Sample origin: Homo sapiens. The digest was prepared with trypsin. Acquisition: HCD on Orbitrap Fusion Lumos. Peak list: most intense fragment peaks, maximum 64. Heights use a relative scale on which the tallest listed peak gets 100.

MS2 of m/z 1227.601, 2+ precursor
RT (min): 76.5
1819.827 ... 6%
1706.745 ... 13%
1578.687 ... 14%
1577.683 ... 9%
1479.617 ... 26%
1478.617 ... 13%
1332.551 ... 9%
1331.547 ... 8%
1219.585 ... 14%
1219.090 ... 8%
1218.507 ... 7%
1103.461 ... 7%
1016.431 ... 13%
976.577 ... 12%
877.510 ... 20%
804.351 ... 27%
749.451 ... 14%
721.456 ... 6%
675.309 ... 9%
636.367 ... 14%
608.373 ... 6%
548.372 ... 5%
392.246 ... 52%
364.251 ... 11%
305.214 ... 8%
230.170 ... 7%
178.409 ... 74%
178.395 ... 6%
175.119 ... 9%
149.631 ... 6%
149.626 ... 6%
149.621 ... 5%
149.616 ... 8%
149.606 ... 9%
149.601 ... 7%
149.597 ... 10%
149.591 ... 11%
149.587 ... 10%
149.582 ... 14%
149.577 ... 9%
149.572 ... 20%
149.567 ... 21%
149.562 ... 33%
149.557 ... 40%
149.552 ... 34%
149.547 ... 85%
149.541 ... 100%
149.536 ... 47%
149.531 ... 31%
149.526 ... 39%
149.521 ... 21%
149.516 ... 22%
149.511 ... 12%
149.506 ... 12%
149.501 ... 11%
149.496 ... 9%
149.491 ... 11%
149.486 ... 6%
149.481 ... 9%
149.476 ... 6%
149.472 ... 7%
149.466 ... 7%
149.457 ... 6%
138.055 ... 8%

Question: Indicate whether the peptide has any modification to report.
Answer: Modified: yes (a TMTpro tag on the N-terminus).

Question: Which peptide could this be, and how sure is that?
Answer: (tmtpro)-SPFLQVFNNSPDESSYYR - 99%

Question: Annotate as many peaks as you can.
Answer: 392.246 is b1; 804.351 is y6; 877.510 is b5; 636.367 is b3; 1578.687 is y13 isotope; 749.451 is b4; 1219.585 is precursor-NH3 2+ isotope; 1016.431 is y8; 1478.617 is y12; 976.577 is b6; 364.251 is a1; 1332.551 is y11 isotope; 1577.683 is y13; 675.309 is y5; 175.119 is y1; 305.214 is whole tag; 1331.547 is y11; 1219.090 is precursor-NH3 2+; 1103.461 is y9; 721.456 is a4; 608.373 is a3

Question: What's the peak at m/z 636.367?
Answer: That peak, m/z 636.367, is b3: the first 3 residues (SPF), charge 1+.

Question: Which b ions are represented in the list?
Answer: b1, b3, b4, b5 and b6.

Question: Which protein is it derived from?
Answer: Protein transport protein Sec23B (SEC23B, Q15437), residues 589 to 606.

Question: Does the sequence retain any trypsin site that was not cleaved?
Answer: It has none.